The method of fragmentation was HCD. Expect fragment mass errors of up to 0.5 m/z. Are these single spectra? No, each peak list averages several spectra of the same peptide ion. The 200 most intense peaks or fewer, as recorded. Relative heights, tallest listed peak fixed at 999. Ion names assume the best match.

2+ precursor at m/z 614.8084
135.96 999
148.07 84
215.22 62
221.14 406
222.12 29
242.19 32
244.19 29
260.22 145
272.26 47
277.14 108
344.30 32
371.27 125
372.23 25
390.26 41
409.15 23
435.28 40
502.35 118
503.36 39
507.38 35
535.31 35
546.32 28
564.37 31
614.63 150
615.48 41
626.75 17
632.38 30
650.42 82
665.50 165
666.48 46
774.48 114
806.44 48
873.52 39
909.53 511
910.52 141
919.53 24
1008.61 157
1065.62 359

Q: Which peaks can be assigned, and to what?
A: 260.22 y(2)+ +LK, 502.35 y(4)+ +LE, 665.50 y(5)+ +Y, 909.53 y(7)+ +DE, 1008.61 y(8)+ +V, 1065.62 y(9)+ +G, 221.14 b(2)+ +YG, 435.28 b(4)+ +VD, 564.37 b(5)+ +E, 242.19 y(2)-H2O+, 371.27 y(3)-H2O+, 546.32 b(5)-H2O+, 503.36 y(4)+ M+1, 666.48 y(5)+ M+1, 910.52 y(7)+ M+1

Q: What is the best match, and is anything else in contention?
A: YGVDEYLELK 99%

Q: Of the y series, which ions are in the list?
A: y2, y4, y5, y7, y8 and y9.

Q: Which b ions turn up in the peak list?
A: b2, b4 and b5.

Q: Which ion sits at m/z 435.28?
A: The identity of the m/z 435.28 peak is b(4)+: the first 4 residues (YGVD), charge 1+.